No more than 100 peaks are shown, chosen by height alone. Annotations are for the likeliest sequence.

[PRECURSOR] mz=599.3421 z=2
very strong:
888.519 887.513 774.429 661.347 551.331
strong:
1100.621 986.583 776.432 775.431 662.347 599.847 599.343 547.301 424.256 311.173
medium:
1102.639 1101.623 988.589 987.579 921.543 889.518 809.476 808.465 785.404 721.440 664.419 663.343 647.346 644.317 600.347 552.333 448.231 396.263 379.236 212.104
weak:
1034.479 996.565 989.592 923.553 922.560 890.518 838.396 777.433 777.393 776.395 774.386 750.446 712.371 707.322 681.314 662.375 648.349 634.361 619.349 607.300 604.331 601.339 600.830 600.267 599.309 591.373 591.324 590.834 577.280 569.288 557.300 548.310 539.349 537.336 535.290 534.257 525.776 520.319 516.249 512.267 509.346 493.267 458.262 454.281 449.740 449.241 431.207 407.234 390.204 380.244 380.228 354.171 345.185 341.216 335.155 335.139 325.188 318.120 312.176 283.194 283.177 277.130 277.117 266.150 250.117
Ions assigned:
- 212.104: b2
- 283.177: a3
- 311.173: b3
- 312.176: b3 isotope
- 318.120: y2-NH3
- 335.155: y2
- 341.216: internal LIN
- 396.263: a4
- 407.234: b4-NH3
- 424.256: b4
- 431.207: y3-NH3
- 448.231: y3
- 509.346: a5
- 520.319: b5-NH3
- 537.336: b5
- 547.301: y4
- 548.310: y4 isotope
- 590.834: precursor-NH3 2+
- 599.343: precursor 2+
- 599.847: precursor 2+ isotope
- 600.347: precursor 2+ 2nd isotope
- 634.361: b6-NH3
- 644.317: y5-NH3
- 661.347: y5
- 662.347: y5 isotope
- 750.446: b7
- 774.429: y6
- 775.431: y6 isotope
- 776.432: y6 2nd isotope
- 777.433: y6 3rd isotope
- 887.513: y7
- 888.519: y7 isotope
- 889.518: y7 2nd isotope
- 890.518: y7 3rd isotope
- 986.583: y8
- 987.579: y8 isotope
- 988.589: y8 2nd isotope
- 989.592: y8 3rd isotope
- 1100.621: y9
- 1101.623: y9 isotope
Proposed sequence: PNVLINVIC(cam)R (high, 99%)
Modifications: carbamidomethylation on C9; Formula: C52H92N16O14S; Intensity explained: 72%; Backbone bonds with an ion: 8 of 9; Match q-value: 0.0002; Neutral mass: 1196.670 Da

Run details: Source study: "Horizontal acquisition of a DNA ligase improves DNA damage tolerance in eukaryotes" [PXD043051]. The sample is from Adineta vaga. Recorded for this sample: material: whole animal soluble protein extract. Cleaved with trypsin. The data come from timsTOF Pro.